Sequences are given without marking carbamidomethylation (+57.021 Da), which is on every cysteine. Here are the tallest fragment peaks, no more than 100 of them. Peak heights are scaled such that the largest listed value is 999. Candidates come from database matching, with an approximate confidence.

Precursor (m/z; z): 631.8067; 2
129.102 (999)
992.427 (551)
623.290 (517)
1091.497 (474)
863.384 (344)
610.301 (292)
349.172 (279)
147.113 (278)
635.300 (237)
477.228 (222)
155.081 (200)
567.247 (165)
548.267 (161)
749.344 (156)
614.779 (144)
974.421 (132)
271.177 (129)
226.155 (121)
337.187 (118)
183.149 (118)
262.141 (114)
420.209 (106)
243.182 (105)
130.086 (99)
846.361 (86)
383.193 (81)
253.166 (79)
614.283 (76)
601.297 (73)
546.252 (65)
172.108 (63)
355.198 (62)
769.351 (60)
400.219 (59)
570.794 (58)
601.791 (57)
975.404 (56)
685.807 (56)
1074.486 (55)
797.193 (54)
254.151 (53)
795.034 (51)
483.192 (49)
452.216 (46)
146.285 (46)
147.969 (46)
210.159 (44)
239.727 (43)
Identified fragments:
  129.102 y1-H2O
  130.086 y1-NH3
  147.113 y1
  172.108 b1
  243.182 a2
  253.166 b2-H2O
  254.151 b2-NH3
  262.141 y2
  271.177 b2
  349.172 y3
  383.193 b3-NH3
  400.219 b3
  420.209 y4
  477.228 y5
  546.252 y11++
  548.267 y6
  623.290 precursor-NH3++
  635.300 y7
  749.344 y8
  769.351 b7-NH3
  846.361 y9-NH3
  863.384 y9
  974.421 y10-H2O
  975.404 y10-NH3
  992.427 y10
  1091.497 y11
Assignment: (carb)-KVENNSAGASDK
Confidence: fairly high
Modified residues: carbamylation on the N-terminus | Elemental formula: C49H83N17O22 | Backbone bonds with an ion: 11 of 11 | Organism: Trichoplusia ni | Observed mass: 1261.599 Da | Residues whose order the peaks leave open: none

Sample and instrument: Sample organism: Trichoplusia ni. Conditions of this sample: strain: High Five cells; material: purified recombinant human UBR4/KCMF1/CALM1 complex with copurified insect proteins; extract: HisTrap affinity and size-exclusion purification. Peptides were generated by digestion with trypsin. Fragmentation: HCD; instrument: Orbitrap Exploris 480.